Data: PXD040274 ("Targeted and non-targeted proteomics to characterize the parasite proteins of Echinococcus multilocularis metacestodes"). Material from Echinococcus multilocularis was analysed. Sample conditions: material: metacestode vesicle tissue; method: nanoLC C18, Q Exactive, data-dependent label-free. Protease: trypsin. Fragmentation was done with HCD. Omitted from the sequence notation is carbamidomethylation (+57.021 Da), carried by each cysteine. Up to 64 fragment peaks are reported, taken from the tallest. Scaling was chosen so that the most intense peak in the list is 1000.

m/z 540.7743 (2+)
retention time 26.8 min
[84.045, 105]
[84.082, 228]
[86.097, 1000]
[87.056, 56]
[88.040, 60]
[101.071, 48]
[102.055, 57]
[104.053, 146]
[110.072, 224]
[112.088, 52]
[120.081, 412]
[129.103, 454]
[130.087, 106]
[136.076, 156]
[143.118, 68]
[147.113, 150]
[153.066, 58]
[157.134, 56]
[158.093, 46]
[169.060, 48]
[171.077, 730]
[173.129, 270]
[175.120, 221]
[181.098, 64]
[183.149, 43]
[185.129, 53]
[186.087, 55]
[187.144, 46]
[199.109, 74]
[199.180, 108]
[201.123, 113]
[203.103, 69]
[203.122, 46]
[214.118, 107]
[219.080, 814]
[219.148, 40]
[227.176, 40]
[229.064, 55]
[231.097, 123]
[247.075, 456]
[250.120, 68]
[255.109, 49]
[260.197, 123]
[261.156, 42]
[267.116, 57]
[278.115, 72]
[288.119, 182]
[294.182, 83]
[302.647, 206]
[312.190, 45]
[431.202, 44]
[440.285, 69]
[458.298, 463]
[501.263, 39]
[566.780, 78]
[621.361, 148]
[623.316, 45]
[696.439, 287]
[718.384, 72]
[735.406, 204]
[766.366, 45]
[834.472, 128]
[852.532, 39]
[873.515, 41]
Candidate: DMVNYPTIK
P(correct): 99%
Mods: none | Chemical formula: C48H77N11O15S | Precursor error: +1.8 ppm | Cleavages seen: 6 of 8 | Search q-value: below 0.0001 | Protein match: ATP synthase subunit b (EmuJ_001151500, A0A068YNW8) | Location: 88-96 | Protein's organism: Echinococcus multilocularis | Residues the ladder does not order: D1-M2, P6-T7
Labelled peaks:
147.11,y1+
260.20,y2+
458.30,y4+
621.36,y5+
735.41,y6+
834.47,y7+
247.08,b2+
129.10,y1-H2O+
130.09,y1-NH3+
440.29,y4-H2O+
718.38,y6-NH3+
229.06,b2-H2O+
88.04,a1+
219.08,a2+
181.10,int(PT-H2O)
199.11,int(PT)
214.12,int(VN)
250.12,int(NY-CO)
278.12,int(NY)
294.18,int(PTI-H2O)
312.19,int(PTI)
84.08,imm(K-NH3)
86.10,imm(L/I)
87.06,imm(N)
104.05,imm(M)
136.08,imm(Y)